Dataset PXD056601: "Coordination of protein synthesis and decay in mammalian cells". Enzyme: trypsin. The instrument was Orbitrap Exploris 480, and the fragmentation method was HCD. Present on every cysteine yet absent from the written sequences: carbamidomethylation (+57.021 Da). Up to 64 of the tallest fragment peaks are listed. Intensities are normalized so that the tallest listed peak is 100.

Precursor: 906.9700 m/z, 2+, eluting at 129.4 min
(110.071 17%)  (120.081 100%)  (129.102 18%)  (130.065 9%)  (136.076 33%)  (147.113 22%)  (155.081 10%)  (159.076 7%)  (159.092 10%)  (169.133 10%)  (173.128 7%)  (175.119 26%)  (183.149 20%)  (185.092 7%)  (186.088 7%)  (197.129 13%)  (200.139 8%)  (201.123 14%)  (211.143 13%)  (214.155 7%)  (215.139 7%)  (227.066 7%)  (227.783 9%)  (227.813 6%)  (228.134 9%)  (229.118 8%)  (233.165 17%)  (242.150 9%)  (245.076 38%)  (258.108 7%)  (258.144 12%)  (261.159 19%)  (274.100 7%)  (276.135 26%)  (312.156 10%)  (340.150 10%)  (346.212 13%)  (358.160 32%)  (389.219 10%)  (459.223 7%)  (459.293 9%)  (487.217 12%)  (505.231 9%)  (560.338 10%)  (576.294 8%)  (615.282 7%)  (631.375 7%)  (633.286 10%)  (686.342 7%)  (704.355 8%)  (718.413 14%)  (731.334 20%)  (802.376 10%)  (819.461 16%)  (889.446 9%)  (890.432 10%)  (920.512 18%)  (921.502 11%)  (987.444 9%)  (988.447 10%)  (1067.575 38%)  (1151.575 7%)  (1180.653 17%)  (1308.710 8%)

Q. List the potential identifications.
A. {"EDLFQIFTTSATLAQK": 0.99}

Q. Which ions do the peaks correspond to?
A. Imm-F 120.081 | y1-H2O 129.102 | y1 147.113 | internal SA 159.076 | internal TL-H2O 197.129 | internal DL-CO 201.123 | internal QI-CO 214.155 | internal TL 215.139 | b2-H2O 227.066 | internal DL 229.118 | internal LF-CO 233.165 | internal QI 242.150 | b2 245.076 | y2-NH3 258.144 | internal LF 261.159 | internal FQ 276.135 | b3-H2O 340.150 | y3 346.212 | b3 358.160 | internal LFQ 389.219 | y4 459.293 | b4-H2O 487.217 | b4 505.231 | y5 560.338 | b5-H2O 615.282 | y6 631.375 | b5 633.286 | y7 718.413 | y8 819.461 | y9 920.512 | y10 1067.575 | y11 1180.653 | y12 1308.710

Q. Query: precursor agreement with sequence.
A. The computed m/z is 906.9725; the error is therefore -2.8 ppm.